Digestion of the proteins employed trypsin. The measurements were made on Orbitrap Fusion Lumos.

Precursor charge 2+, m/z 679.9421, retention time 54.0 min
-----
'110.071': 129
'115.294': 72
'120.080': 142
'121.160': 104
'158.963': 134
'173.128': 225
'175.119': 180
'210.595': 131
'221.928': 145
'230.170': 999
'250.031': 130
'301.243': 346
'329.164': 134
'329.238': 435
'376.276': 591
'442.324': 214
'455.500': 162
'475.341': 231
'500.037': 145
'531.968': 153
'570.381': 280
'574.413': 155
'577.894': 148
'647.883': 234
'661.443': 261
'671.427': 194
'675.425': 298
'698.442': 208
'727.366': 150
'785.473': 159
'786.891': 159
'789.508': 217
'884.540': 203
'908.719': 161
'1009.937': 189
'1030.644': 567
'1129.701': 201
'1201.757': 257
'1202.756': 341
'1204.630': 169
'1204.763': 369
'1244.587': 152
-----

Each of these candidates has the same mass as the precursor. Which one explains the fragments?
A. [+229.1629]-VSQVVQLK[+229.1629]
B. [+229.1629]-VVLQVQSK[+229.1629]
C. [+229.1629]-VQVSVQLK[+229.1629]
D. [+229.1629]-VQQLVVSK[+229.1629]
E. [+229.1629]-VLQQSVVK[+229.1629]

Answer: E, [+229.1629]-VLQQSVVK[+229.1629]. Ion matches (b and y): 3 for A, 3 for B, 3 for C, 5 for D and 12 for E.

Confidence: very high, 99%
Fragment ions:
ion	m/z
intact tag	230.170
a1	301.243
b1	329.238
y1	376.276
b2	442.324
y2	475.341
b3	570.381
y3	574.413
y4	661.443
precursor-17(2+)	671.427
b4	698.442
b5	785.473
y5	789.508
b6	884.540
y7	1030.644